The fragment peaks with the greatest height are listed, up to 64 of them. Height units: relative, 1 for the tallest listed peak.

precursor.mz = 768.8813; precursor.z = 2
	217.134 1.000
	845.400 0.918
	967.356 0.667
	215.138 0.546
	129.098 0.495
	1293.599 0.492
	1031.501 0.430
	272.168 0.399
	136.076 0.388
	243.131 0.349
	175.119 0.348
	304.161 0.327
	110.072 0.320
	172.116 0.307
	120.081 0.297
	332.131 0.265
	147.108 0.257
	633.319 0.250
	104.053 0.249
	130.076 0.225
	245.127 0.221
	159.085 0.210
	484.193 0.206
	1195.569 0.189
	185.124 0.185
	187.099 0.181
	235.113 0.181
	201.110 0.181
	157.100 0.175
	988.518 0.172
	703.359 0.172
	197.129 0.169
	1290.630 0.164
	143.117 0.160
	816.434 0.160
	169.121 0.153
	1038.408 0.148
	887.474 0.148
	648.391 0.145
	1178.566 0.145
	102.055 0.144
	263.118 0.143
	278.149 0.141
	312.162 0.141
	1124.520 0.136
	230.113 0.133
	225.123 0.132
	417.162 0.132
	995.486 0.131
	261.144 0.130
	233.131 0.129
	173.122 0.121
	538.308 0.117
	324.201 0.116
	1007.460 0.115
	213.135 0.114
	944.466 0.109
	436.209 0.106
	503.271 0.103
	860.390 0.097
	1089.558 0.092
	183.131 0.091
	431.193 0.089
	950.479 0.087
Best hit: EIVAEDDQVFLMK (firm, 99%)
Modified residues: none | Formula: C68H109N15O23S | Monoisotopic mass: 1535.7541 Da | Mass error: -4.0 ppm | Share of listed intensity explained: 16% | Cleavages seen: 6 of 12 | Protein: Cytoplasmic dynein 1 light intermediate chain 1 (DYNC1LI1, Q90828) | Species: Gallus gallus | Measured neutral mass: 1535.748 Da
Peak identities:
215.138 → a(2)
243.131 → b(2)
120.081 → imm(F)
104.053 → imm(M)
1195.569 → y(10)
102.055 → a(1)
278.149 → y(2)
1124.520 → y(9)
225.123 → b(2)-H2O
995.486 → y(8)
538.308 → y(4)

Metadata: The sample analysed here came from Gallus gallus. Proteolytic enzyme: trypsin. The mass spectrometer was Q Exactive.